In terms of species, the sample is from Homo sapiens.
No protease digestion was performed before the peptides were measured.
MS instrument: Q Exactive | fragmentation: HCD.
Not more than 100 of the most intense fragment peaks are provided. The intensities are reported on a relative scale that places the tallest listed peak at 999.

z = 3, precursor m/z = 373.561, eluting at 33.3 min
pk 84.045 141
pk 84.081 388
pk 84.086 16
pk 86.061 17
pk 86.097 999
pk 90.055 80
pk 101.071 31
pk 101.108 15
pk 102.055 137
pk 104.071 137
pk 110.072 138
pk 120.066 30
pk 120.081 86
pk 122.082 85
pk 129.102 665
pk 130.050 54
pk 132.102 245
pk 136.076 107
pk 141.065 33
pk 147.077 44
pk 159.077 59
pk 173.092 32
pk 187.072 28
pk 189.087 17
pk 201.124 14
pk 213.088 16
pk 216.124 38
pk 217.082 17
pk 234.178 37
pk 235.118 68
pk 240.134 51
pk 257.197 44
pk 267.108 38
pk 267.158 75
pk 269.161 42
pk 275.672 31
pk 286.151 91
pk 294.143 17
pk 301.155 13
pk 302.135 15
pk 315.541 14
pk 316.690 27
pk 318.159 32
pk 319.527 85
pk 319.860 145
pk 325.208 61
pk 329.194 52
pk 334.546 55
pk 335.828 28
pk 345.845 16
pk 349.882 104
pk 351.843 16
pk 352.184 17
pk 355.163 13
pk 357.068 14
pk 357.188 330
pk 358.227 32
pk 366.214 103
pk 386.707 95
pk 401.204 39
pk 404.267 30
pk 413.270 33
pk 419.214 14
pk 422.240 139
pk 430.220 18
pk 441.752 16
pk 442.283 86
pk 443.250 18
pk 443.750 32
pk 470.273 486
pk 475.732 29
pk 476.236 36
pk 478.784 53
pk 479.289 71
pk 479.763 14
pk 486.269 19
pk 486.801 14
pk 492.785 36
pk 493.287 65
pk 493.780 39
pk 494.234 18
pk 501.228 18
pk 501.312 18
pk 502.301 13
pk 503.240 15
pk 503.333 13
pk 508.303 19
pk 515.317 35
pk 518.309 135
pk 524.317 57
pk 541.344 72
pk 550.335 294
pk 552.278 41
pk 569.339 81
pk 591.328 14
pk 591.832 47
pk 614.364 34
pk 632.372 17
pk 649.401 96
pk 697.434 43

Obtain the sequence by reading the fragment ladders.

In neutral form, the 3+ precursor at m/z 373.561 has a mass of 1117.661 Da.

Reading from the C-terminal end, the y series starts at water plus a proton (19.018):
y1 90.055: +71.037 = A
y2 147.077: +57.022 = G
y3 294.143: +147.066 = F
y4 422.240: +128.097 = K
y5 550.335: +128.095 = K
y6 649.401: +99.066 = V
How far from the last y ion to MH+? 469.27 = an open gap

b series, read from the N-terminus, beginning at a proton (1.007):
b2 286.151: +285.144 = a gap consistent with E + R, or V + W
b3 357.188: +71.037 = A
b4 470.273: +113.085 = L/I
b5 569.339: +99.066 = V
b6 697.434: +128.095 = K

What the steps support is <gap 285.144>ALVKKFGA; they leave the rest open. I and L are not distinguished.

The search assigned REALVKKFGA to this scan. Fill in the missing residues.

The gap of 285.144 is RE, calculated 285.144.
Calculated mass 1117.661 Da; observed 1117.661 Da.

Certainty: very strong, 99%
Peak identities:
* 84.045 = imm(E-H2O)
* 84.081 = imm(K-NH3)
* 86.097 = imm(L/I)
* 90.055 = y1
* 101.108 = imm(K)
* 102.055 = imm(E)
* 120.081 = imm(F)
* 147.077 = y2
* 257.197 = int. KK
* 267.158 = y5-NH3 2+
* 275.672 = y5 2+
* 286.151 = b2
* 294.143 = y3
* 316.690 = y6-NH3 2+
* 325.208 = y6 2+
* 329.194 = a3
* 357.188 = b3
* 404.267 = b7-H2O 2+
* 413.270 = b7 2+
* 422.240 = y4
* 470.273 = b4
* 486.801 = b8 2+
* 503.333 = int. VKKF
* 515.317 = b9 2+
* 541.344 = a5
* 550.335 = y5
* 569.339 = b5
* 632.372 = y6-NH3
* 649.401 = y6
* 697.434 = b6